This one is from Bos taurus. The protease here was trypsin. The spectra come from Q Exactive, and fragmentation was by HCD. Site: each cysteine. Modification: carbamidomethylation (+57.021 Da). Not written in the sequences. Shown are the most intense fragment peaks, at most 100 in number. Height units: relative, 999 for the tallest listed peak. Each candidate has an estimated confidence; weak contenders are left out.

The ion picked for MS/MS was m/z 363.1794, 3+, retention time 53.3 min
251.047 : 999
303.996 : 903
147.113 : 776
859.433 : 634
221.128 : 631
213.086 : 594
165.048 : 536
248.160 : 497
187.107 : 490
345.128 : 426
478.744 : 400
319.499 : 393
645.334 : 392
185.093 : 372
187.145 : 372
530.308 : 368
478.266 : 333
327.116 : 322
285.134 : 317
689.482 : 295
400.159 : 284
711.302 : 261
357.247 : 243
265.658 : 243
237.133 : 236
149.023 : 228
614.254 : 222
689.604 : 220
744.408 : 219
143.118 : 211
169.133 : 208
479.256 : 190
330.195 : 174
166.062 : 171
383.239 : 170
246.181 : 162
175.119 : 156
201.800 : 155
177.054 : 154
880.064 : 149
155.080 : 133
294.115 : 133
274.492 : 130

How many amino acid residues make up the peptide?
Length: 9 residues.

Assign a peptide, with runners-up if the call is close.
1) MPDVDFHVK (prob. 99%)

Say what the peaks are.
- 147.113: y1
- 246.181: y2
- 383.239: y3
- 530.308: y4
- 265.658: y4(2+)
- 645.334: y5
- 744.408: y6
- 859.433: y7
- 478.744: y8(2+)
- 319.499: y8(3+)
- 400.159: int DFH